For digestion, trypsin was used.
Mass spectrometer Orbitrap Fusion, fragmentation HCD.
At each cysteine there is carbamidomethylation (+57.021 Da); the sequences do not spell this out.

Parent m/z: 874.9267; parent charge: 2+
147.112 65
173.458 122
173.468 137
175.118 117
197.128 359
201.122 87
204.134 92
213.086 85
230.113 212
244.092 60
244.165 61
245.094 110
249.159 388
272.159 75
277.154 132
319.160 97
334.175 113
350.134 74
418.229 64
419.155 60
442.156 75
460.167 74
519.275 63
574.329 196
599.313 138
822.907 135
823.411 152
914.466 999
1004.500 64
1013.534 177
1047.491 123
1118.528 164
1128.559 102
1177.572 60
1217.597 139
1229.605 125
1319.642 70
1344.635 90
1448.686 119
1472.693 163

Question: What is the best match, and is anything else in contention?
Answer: YIGADTDVPAGDIGTGAR, confident, 99%

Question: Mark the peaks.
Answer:
* 175.12 = y1
* 197.13 = int(VP)
* 230.11 = int(TGA)
* 244.09 = int(GAD)
* 249.16 = a2
* 272.16 = int(IGT)
* 277.15 = b2
* 334.18 = b3
* 574.33 = y6
* 914.47 = y10
* 1013.53 = y11
* 1128.56 = y12
* 1229.61 = y13
* 1344.64 = y14
* 1472.69 = y16

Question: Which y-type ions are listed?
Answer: y1, y6, y10, y11, y12, y13, y14 and y16.

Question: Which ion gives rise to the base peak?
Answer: What appears at m/z 914.466 is y10, namely the last 10 residues (PAGDIGTGAR), charge 1+.